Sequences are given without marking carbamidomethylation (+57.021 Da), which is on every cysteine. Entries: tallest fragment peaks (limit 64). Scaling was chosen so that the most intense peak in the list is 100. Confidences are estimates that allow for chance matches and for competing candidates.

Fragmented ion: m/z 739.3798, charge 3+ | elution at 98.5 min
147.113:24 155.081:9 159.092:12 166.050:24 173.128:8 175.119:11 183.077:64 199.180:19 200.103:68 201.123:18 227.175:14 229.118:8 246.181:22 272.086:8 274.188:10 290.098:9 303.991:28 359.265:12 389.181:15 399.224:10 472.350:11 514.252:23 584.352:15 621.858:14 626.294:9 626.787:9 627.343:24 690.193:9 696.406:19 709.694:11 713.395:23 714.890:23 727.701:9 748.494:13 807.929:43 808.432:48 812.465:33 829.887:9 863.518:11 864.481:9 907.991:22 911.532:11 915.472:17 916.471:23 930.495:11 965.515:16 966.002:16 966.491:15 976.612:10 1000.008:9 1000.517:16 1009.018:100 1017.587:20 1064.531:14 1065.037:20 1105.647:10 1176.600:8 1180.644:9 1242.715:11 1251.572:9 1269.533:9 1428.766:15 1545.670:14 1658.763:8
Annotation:
y1 +K: 147.11
y2 +V: 246.18
y3 +L: 359.27
y4 +L: 472.35
y6 +YI: 748.49
y7 +D: 863.52
y8 +I: 976.61
y9 +E: 1105.65
y10 +H: 1242.72
y10^2+: 621.86
y12 +GE: 1428.77
y12^2+: 714.89
y13^2+ +W: 807.93
y14^2+ +I: 864.48
y15^2+ +S: 907.99
y16^2+ +D: 965.52
y17^2+ +S: 1009.02
b2 +AQ: 200.10
y17-H2O^2+: 1000.01
y17-NH3^2+: 1000.52
y18-NH3^2+: 1064.53
b2-NH3: 183.08
int SI-CO: 173.13
int IL-CO: 199.18
int SI: 201.12
int IL: 227.18
int ID: 229.12
int SDS-H2O: 272.09
int SDS: 290.10
W immonium: 159.09
y13^2+ isotope: 808.43
y18-NH3^2+ isotope: 1065.04
Plausible peptides:
#1 AQSDSIWGEHEIDYILLVK	0.99
Theoretical neutral mass: 2215.1161 Da
Bonds covered: 15 of 18
Observed mass: 2215.118 Da
Stretches of unproven order: A1-Q2, G8-E9, Y14-I15

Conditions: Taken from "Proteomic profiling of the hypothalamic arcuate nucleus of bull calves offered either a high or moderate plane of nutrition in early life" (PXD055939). The sample was prepared from Bos taurus. Experimental condition: material: hypothalamic arcuate nucleus. Proteins were cut into peptides with trypsin. Precursors were fragmented using HCD; instrument: Q Exactive HF.